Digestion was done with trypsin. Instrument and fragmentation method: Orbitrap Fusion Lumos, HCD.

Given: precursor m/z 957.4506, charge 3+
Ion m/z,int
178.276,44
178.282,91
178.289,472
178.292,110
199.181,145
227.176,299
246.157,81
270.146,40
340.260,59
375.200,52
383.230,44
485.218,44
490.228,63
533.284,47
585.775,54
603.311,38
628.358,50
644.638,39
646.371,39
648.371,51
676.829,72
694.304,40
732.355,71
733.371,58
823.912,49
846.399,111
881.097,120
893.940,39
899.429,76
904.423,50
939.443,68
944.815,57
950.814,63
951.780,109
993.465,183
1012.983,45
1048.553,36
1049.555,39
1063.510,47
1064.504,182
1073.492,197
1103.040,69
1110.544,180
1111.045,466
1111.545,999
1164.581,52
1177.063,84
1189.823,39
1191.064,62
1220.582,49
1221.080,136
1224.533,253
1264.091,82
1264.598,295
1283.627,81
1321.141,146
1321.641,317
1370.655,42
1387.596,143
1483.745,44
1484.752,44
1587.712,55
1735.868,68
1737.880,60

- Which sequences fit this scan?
  1. KLWTDGADGEPISLYC(+57.02)AFNELDEAR (confidence 99%)

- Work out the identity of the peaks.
  246.157 [y2] | 375.200 [y3] | 490.228 [y4] | 585.775 [b11(2+)] | 603.311 [y5] | 676.829 [b13-H2O(2+)] | 694.304 [y11(2+)] | 732.355 [y6] | 733.371 [b14-H2O(2+)] | 823.912 [b15(2+)] | 846.399 [y7] | 899.429 [y15(2+)] | 939.443 [b17(2+)] | 951.780 [precursor-NH3(3+)] | 993.465 [y8] | 1012.983 [b18(2+)] | 1064.504 [y9] | 1073.492 [b10] | 1191.064 [b21(2+)] | 1224.533 [y10] | 1283.627 [b12] | 1370.655 [b13] | 1387.596 [y11] | 1483.745 [b14] | 1484.752 [b14 13C] | 1587.712 [y13]